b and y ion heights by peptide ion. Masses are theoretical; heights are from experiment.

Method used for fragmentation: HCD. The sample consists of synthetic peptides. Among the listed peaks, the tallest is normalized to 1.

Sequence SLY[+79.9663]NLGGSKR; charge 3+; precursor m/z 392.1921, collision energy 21
- 487.726 | 1.00 <y8^2>
- 544.268 | 0.15 <y9^2>
- 504.289 | 0.10 <y5>
- 201.123 | 0.08 <b2>
- 558.196 | 0.06 <b4>
- 447.267 | 0.05 <y4>
- 252.648 | 0.04 <y5^2>
- 366.212 | 0.04 <y7^2>
- 617.373 | 0.02 <y6>
- 175.119 | 0.01 <y1>
- 224.137 | 0.01 <y4^2>
- 309.190 | 0.01 <y6^2>
- 390.246 | 0.01 <y3>
- 671.280 | 0.01 <b5>

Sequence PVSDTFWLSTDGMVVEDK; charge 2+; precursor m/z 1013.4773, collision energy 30
- 1080.488 | 1.00 <y10>
- 399.187 | 0.67 <b4>
- 1193.572 | 0.61 <y11>
- 490.251 | 0.56 <y4>
- 777.381 | 0.47 <y7>
- 197.128 | 0.44 <b2>
- 1379.651 | 0.35 <y12>
- 262.140 | 0.34 <y2>
- 391.182 | 0.33 <y3>
- 647.304 | 0.33 <b6>
- 284.160 | 0.20 <b3>
- 500.235 | 0.17 <b5>
- 589.319 | 0.16 <y5>
- 147.113 | 0.15 <y1>

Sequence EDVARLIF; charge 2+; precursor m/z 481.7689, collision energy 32
- 166.086 | 1.00 <y1>
- 619.393 | 0.99 <y5>
- 718.461 | 0.65 <y6>
- 684.367 | 0.39 <b6>
- 245.077 | 0.28 <b2>
- 571.283 | 0.28 <b5>
- 548.355 | 0.25 <y4>
- 797.452 | 0.22 <b7>
- 833.488 | 0.20 <y7>
- 279.170 | 0.07 <y2>
- 342.687 | 0.03 <b6^2>
- 344.145 | 0.01 <b3>

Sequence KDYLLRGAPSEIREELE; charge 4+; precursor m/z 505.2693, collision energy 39
- 148.060 | 1.00 <y1>
- 586.644 | 0.19 <b15^3>
- 459.264 | 0.13 <b8^2>
- 261.145 | 0.10 <y2>
- 244.129 | 0.09 <b2>
- 879.463 | 0.09 <b15^2>
- 788.415 | 0.05 <y6>
- 814.941 | 0.05 <b14^2>
- 537.962 | 0.04 <y14^3>
- 551.306 | 0.04 <b10^2>
- 675.331 | 0.04 <y5>
- 543.630 | 0.03 <b14^3>
- 615.828 | 0.03 <b11^2>
- 672.370 | 0.03 <b12^2>
- 750.420 | 0.03 <b13^2>
- 917.520 | 0.03 <b8>
- 500.616 | 0.02 <b13^3>
- 507.790 | 0.02 <b9^2>
- 520.277 | 0.02 <b4>
- 395.235 | 0.01 <b6^2>